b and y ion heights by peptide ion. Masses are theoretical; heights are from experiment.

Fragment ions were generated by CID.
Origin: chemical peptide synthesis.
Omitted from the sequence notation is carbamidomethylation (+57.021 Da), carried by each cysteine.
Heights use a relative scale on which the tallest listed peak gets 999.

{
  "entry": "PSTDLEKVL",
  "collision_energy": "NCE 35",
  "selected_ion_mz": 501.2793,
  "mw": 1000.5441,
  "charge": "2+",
  "MZ": [185.092, 231.170, 244.658, 286.140, 358.713, 359.265, 386.198, 401.167, 409.237, 435.732, 488.308, 514.251, 601.392, 643.293, 716.419, 771.388, 817.467, 870.457, 904.499],
  "rel": [70, 110, 10, 20, 20, 110, 60, 240, 50, 999, 100, 70, 160, 230, 80, 450, 220, 160, 110],
  "annotation": ["b2+", "y2+", "y4++", "b3+", "y6++", "y3+", "b7++", "b4+", "y7++", "b8++", "y4+", "b5+", "y5+", "b6+", "y6+", "b7+", "y7+", "b8+", "y8+"]
}

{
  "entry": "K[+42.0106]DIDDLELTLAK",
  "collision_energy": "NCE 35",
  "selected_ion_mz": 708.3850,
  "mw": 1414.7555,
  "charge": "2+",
  "MZ": [218.150, 286.140, 331.234, 399.224, 432.282, 514.251, 543.272, 545.366, 629.278, 635.332, 674.408, 742.362, 787.492, 871.404, 902.519, 984.488, 1017.546, 1085.536, 1130.630, 1198.620, 1245.657, 1269.657],
  "rel": [50, 320, 120, 360, 320, 210, 10, 250, 210, 10, 360, 90, 300, 140, 460, 170, 999, 90, 839, 50, 150, 50],
  "annotation": ["y2+", "b2+", "y3+", "b3+", "y4+", "b4+", "b9++", "y5+", "b5+", "b11++", "y6+", "b6+", "y7+", "b7+", "y8+", "b8+", "y9+", "b9+", "y10+", "b10+", "y11+", "b11+"]
}

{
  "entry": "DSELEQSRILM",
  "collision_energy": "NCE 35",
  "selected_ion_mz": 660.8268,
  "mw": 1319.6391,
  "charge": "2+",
  "MZ": [263.142, 332.109, 376.226, 445.193, 473.217, 529.759, 532.328, 559.797, 574.235, 586.301, 619.360, 702.294, 747.418, 789.326, 876.461, 945.427, 989.545, 1058.511, 1171.595],
  "rel": [120, 20, 30, 20, 100, 320, 40, 10, 30, 999, 50, 30, 50, 30, 60, 190, 20, 539, 120],
  "annotation": ["y2+", "b3+", "y3+", "b4+", "b8++", "b9++", "y4+", "y9++", "b5+", "b10++", "y5+", "b6+", "y6+", "b7+", "y7+", "b8+", "y8+", "b9+", "b10+"]
}

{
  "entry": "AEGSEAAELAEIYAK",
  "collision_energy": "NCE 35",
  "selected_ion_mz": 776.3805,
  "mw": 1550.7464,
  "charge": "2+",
  "MZ": [258.108, 345.140, 381.213, 474.183, 494.297, 545.220, 616.257, 623.340, 676.341, 694.377, 740.862, 745.300, 807.461, 858.384, 929.421, 936.504, 1007.541, 1058.464, 1078.578, 1171.548, 1207.620, 1294.652, 1334.611, 1351.674, 1405.648],
  "rel": [40, 50, 410, 90, 330, 150, 170, 599, 50, 839, 30, 260, 679, 330, 270, 919, 999, 220, 739, 310, 230, 60, 140, 200, 70],
  "annotation": ["b3+", "b4+", "y3+", "b5+", "y4+", "b6+", "b7+", "y5+", "y13++", "y6+", "y14++", "b8+", "y7+", "b9+", "b10+", "y8+", "y9+", "b11+", "y10+", "b12+", "y11+", "y12+", "b13+", "y13+", "b14+"]
}

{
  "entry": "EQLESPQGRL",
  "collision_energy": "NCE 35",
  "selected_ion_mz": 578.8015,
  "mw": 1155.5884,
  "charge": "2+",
  "MZ": [258.108, 288.203, 345.224, 371.193, 450.251, 473.283, 500.235, 513.254, 514.280, 570.336, 657.368, 786.410, 812.378, 899.495],
  "rel": [60, 20, 170, 30, 70, 30, 70, 120, 10, 999, 879, 230, 10, 160],
  "annotation": ["b2+", "y2+", "y3+", "b3+", "y8++", "y4+", "b4+", "b9++", "y9++", "y5+", "y6+", "y7+", "b7+", "y8+"]
}

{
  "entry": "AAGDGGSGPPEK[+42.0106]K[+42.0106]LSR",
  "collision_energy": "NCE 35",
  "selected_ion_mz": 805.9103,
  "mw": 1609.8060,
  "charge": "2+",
  "MZ": [262.151, 315.130, 372.151, 375.235, 429.173, 516.205, 519.801, 533.744, 545.341, 548.311, 573.226, 591.828, 618.796, 620.338, 648.849, 670.279, 675.338, 706.362, 715.446, 718.854, 734.873, 767.332, 770.392, 844.489, 896.374, 941.541, 1038.594, 1066.480, 1095.616, 1182.648, 1236.585, 1239.669, 1296.691, 1349.670, 1436.702],
  "rel": [140, 40, 30, 190, 40, 80, 150, 10, 290, 100, 120, 30, 70, 120, 430, 40, 20, 170, 220, 20, 909, 30, 140, 30, 200, 170, 999, 100, 749, 220, 100, 100, 60, 140, 50],
  "annotation": ["y2+", "b4+", "b5+", "y3+", "b6+", "b7+", "y8++", "b12++", "y4+", "y9++", "b8+", "y10++", "b13++", "y11++", "y12++", "b9+", "b14++", "y13++", "y5+", "b15++", "y14++", "b10+", "y15++", "y6+", "b11+", "y7+", "y8+", "b12+", "y9+", "y10+", "b13+", "y11+", "y12+", "b14+", "b15+"]
}

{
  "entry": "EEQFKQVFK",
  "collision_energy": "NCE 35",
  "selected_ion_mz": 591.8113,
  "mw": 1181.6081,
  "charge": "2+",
  "MZ": [259.092, 261.158, 294.181, 325.205, 331.661, 387.151, 393.250, 395.690, 398.739, 445.224, 462.769, 518.759, 521.308, 527.290, 534.219, 649.403, 662.314, 790.373, 796.472, 889.441, 924.530, 1036.510, 1053.573],
  "rel": [120, 60, 619, 30, 40, 270, 410, 50, 90, 220, 460, 480, 779, 899, 360, 719, 130, 210, 999, 400, 290, 320, 20],
  "annotation": ["b2+", "y4++", "y2+", "y5++", "b5++", "b3+", "y3+", "b6++", "y6++", "b7++", "y7++", "b8++", "y4+", "y8++", "b4+", "y5+", "b5+", "b6+", "y6+", "b7+", "y7+", "b8+", "y8+"]
}